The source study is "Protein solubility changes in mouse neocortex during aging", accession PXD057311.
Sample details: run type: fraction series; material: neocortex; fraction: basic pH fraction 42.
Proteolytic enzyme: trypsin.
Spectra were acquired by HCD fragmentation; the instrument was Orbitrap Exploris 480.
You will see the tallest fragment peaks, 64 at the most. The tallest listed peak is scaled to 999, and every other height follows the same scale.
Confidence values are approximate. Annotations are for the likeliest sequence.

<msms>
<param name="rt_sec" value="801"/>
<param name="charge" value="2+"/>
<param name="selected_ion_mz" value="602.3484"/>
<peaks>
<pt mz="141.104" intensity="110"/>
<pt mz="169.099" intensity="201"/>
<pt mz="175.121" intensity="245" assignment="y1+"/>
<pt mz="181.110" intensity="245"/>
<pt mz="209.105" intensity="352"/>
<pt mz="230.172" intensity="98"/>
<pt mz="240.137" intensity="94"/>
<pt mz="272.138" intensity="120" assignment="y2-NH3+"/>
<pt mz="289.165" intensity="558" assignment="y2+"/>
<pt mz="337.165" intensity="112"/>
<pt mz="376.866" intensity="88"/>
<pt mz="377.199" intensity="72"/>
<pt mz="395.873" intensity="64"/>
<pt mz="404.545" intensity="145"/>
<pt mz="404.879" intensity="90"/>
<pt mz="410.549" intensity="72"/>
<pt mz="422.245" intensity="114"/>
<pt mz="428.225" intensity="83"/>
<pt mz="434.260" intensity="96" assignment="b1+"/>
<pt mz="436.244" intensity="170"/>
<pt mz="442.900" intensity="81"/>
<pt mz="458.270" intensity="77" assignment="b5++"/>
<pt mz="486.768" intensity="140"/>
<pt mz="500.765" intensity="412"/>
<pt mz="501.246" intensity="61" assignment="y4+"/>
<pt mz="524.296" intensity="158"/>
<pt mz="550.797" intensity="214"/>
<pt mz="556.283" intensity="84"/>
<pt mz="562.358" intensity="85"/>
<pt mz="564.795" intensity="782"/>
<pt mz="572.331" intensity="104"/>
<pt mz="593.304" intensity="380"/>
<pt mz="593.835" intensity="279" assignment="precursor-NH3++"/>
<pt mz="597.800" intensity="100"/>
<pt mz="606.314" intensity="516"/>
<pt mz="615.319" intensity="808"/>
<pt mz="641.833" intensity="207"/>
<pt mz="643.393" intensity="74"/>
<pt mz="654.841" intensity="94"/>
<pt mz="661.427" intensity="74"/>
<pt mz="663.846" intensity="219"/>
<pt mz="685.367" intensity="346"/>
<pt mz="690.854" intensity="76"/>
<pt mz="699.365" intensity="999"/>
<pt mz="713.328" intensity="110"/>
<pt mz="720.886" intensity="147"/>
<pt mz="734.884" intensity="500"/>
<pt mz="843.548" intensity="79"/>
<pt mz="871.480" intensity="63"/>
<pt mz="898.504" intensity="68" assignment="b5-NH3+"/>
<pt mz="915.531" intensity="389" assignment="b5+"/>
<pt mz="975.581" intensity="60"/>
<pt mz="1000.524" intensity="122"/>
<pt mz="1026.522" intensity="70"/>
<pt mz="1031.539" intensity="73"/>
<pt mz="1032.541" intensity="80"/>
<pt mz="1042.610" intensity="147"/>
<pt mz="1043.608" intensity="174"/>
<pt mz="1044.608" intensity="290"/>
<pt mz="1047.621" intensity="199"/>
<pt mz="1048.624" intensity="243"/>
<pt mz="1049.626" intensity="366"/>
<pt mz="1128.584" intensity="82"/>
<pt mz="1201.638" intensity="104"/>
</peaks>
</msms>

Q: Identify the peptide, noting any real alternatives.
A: [+304.2071]-ELRPDNR
Conf.: 0.95

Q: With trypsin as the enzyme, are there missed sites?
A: Missed sites: 0.

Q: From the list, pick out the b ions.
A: b1 and b5.

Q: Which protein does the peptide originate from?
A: Actin-binding protein WASF3 (Wasf3, Q8VHI6), residues 213 to 219.

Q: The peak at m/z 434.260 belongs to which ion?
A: Peak at m/z 434.260, assigned b1+: the first residue (E), charge 1+.